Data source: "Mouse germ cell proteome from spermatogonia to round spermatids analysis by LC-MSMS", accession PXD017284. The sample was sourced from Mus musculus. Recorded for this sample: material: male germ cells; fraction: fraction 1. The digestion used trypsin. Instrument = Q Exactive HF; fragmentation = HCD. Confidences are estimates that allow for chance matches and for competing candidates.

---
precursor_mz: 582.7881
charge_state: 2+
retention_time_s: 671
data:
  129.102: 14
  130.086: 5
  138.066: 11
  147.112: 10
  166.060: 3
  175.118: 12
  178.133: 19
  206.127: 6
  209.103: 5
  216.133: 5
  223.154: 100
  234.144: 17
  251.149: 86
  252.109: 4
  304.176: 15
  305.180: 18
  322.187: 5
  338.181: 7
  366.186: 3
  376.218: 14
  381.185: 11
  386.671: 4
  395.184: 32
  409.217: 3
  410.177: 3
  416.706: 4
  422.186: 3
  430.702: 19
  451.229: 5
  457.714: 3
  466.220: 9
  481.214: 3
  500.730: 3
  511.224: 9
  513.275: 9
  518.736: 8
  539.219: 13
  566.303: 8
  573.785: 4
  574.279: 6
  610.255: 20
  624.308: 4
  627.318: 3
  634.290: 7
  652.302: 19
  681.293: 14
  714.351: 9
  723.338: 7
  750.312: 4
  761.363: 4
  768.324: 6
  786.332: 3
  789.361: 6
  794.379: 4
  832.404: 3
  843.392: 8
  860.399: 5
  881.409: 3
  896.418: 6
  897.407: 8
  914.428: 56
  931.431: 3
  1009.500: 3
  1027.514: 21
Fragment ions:
| m/z | ion |
|---|---|
| 147.11 | y1 +K |
| 234.14 | y2 +S |
| 305.18 | y3 +A |
| 376.22 | y4 +A |
| 513.28 | y5 +H |
| 627.32 | y6 +N |
| 714.35 | y7 +S |
| 843.39 | y8 +E |
| 914.43 | y9 +A |
| 457.71 | y9++ |
| 1027.51 | y10 +L |
| 251.15 | b2 +HL |
| 322.19 | b3 +A |
| 451.23 | b4 +E |
| 652.30 | b6 +SN |
| 789.36 | b7 +H |
| 395.18 | b7++ |
| 860.40 | b8 +A |
| 430.70 | b8++ |
| 931.43 | b9 +A |
| 466.22 | b9++ |
| 129.10 | y1-H2O |
| 130.09 | y1-NH3 |
| 216.13 | y2-H2O |
| 896.42 | y9-H2O |
| 897.41 | y9-NH3 |
| 1009.50 | y10-H2O |
| 304.18 | b3-H2O |
| 634.29 | b6-H2O |
| 386.67 | b7-NH3++ |
| 422.19 | b8-NH3++ |
| 500.73 | b10-H2O++ |
| 223.15 | a2 |
| 624.31 | a6 |
| 761.36 | a7 |
| 832.40 | a8 |
| 573.79 | p-H2O++ |
| 574.28 | p-NH3++ |
| 209.10 | internal-HA |
| 252.11 | internal-NH |
| 410.18 | internal-SNHA |
Candidate sequences: {"HLAESNHAASK": "99%"}
Calculated mass: 1163.5683 Da
Mass error: -5.7 ppm
Share of listed intensity explained: 76%
From protein: Maternal embryonic leucine zipper kinase (Melk, Q61846)
Residues: 388-398
Taxon: Mus musculus
Precursor neutral mass: 1163.562 Da
Stretches of unproven order: none